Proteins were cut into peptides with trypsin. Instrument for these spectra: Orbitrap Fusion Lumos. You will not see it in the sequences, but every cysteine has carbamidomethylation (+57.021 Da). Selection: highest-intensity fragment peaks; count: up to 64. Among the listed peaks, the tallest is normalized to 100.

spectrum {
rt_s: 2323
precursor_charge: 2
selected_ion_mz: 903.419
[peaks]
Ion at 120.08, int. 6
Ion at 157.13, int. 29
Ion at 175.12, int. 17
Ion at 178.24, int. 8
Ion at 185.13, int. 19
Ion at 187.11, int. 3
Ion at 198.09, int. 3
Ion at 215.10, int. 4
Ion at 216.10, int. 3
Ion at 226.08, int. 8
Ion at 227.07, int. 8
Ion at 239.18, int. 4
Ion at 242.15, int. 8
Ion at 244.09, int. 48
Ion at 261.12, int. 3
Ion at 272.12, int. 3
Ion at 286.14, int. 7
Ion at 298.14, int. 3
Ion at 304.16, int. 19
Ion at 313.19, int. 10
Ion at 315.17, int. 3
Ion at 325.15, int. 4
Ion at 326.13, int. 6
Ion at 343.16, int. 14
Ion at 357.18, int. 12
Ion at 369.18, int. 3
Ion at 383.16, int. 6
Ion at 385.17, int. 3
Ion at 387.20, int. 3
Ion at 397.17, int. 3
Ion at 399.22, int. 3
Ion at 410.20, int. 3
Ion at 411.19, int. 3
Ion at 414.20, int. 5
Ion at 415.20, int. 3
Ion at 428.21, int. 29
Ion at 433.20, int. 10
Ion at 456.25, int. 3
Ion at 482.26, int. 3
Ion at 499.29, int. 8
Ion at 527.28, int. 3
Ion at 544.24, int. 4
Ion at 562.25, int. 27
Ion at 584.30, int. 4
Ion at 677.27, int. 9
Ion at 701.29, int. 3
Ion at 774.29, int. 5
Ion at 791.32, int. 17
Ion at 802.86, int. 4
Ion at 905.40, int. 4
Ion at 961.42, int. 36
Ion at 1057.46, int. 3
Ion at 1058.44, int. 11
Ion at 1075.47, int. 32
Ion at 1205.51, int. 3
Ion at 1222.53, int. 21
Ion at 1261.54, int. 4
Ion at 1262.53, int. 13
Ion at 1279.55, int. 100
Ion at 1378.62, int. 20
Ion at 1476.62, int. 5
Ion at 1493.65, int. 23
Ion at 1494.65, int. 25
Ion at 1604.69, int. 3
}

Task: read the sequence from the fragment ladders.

A neutral mass of 1804.823 Da follows from the precursor at m/z 903.419 with charge 2+.

y ions, from the C-terminus, starting at water plus a proton (19.018):
y1 175.12: +156.10 = R
y2 304.16: +129.04 = E
y3 433.20: +129.04 = E
y4 562.25: +129.05 = E
y5 677.27: +115.02 = D
y6 791.32: +114.05 = N
y8 961.42: +170.10 = a gap that could be A + V, or G + L/I
y9 1075.47: +114.05 = N
y10 1222.53: +147.06 = F
y11 1279.55: +57.02 = G
y12 1378.62: +99.07 = V
y13 1493.65: +115.03 = D
The gap from the last y ion to the whole peptide (MH+) is 312.18, which corresponds to a stretch of undetermined residues

From a start of one proton (1.007), the b ions read from the N-terminal end:
b2 185.13: +184.12 = a gap that could be A + L/I
b3 313.19: +128.06 = Q
b4 428.21: +115.02 = D
b5 527.28: +99.07 = V
b6 584.30: +57.02 = G

Together the steps give [184.12]QDVGFN[170.10]NDEEER, with each open stretch written as its mass.

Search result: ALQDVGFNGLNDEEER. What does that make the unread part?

The gap of 184.12 is AL, calculated 184.121.
The gap of 170.10 is GL, calculated 170.106.
The peptide's calculated mass is 1804.823 Da.

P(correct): 99%
Fragment annotation:
  1279.55 y11
  244.09 int QD
  961.42 y8
  1075.47 y9
  157.13 a2
  428.21 b4
  562.25 y4
  1494.65 y13 isotope
  1493.65 y13
  1222.53 y10
  1378.62 y12
  304.16 y2
  185.13 b2
  791.32 y6
  175.12 y1
  343.16 int QDV
  1262.53 y11-NH3
  357.18 int LQD
  1058.44 y9-NH3
  313.19 b3
  433.20 y3
  677.27 y5
  242.15 int LQ
  499.29 a5
  120.08 imm. F
  774.29 y6-NH3
  1476.62 y13-NH3
  544.24 y4-H2O
  584.30 b6
  1261.54 y11-H2O
  215.10 int DV
  272.12 int DVG
  411.19 b4-NH3
  1057.46 y9-H2O
  410.20 b4-H2O
  1604.69 y14-NH3
  527.28 b5
  1205.51 y10-NH3
  456.25 int LQDV
  415.20 y3-H2O
  187.11 int DV-CO
  216.10 int QD-CO